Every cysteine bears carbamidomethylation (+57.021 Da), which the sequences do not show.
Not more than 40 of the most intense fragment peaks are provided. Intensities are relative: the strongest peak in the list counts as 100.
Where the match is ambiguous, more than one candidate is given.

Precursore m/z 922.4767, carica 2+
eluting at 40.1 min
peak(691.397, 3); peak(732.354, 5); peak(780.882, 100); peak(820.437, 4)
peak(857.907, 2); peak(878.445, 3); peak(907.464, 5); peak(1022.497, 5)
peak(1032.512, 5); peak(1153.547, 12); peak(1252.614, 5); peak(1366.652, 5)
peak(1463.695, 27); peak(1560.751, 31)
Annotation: y_5 at 691.397; y_6 at 820.437; y_7 at 907.464; y_8 at 1022.497; y_10 at 1252.614; y_11 at 1366.652; y_12 at 1463.695; y_12++ at 732.354; y_13 at 1560.751; y_13++ at 780.882; b_11 at 1153.547
Top hit: GLLPPNVMDSEQQIFR [0.99]
Mods: none; Calculated mass: 1842.9298 Da; Explained intensity: 95%; Protein match: NAD-dependent malic enzyme 1, mitochondrial (NAD-ME1, Q9SIU0); Protein positions: 73-88; Protein's organism: Arabidopsis thaliana; Order taken from the database: G1-L3, V7-M8, Q12-R16

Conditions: The material is from Arabidopsis thaliana. The sample: strain: Col-0; time: 2.5 weeks growth; medium: soil, 16 hour photoperiod. Peptides were produced with trypsin as the protease. The instrument was Q Exactive.